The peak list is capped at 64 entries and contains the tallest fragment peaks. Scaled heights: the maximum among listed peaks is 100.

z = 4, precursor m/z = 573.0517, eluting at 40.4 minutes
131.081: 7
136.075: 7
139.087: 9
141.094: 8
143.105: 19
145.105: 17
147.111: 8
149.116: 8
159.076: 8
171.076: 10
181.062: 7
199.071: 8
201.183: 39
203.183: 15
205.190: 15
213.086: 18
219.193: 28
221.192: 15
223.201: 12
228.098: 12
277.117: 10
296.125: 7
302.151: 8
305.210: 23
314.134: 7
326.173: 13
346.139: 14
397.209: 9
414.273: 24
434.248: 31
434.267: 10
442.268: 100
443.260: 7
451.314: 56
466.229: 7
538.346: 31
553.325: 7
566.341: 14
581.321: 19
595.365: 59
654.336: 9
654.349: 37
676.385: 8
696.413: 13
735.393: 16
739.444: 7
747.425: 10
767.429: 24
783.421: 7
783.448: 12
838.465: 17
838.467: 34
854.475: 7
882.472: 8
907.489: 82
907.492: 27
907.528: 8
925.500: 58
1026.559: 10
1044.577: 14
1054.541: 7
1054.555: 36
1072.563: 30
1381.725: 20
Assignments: 451.314 [y1+ +K[iTRAQ8plex]], 538.346 [y2+ +S], 595.365 [y3+ +G], 696.413 [y4+ +T], 783.448 [y5+ +S], 854.475 [y6+ +A], 442.268 [b1+ +[iTRAQ8plex]-H], 654.349 [b3+ +PD], 767.429 [b4+ +L], 838.467 [b5+ +A], 925.500 [b6+ +S], 1072.563 [b7+ +F], 907.492 [b6-H2O+], 1054.555 [b7-H2O+], 414.273 [a1+], 131.081 [internal AS-CO], 159.076 [internal AS], 213.086 [internal PD], 277.117 [internal FE], 305.210 [tag ion]
Proposed peptide: [iTRAQ8plex]-HPDLASFFESASTGSK[iTRAQ8plex] [high]
PTMs: an iTRAQ 8-plex tag on the N-terminus and an iTRAQ 8-plex tag on K16
Formula: C88[13C]14H157N25[15N]2O32
Cleavages seen: 12 of 15
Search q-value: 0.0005
Protein match: Fibrinogen alpha chain (FGA, A0ABI7Z0H7)
Location: 552-567
Neutral mass: 2288.178 Da
Order not shown by the fragments: P2-D3, F8-S10

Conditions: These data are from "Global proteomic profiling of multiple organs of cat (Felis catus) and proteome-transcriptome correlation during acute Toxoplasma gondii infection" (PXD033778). Sampled organism(s): Felis catus. Recorded for this sample: time: 7 days post-infection. Proteins were cut into peptides with trypsin. Source instrument: TripleTOF 5600.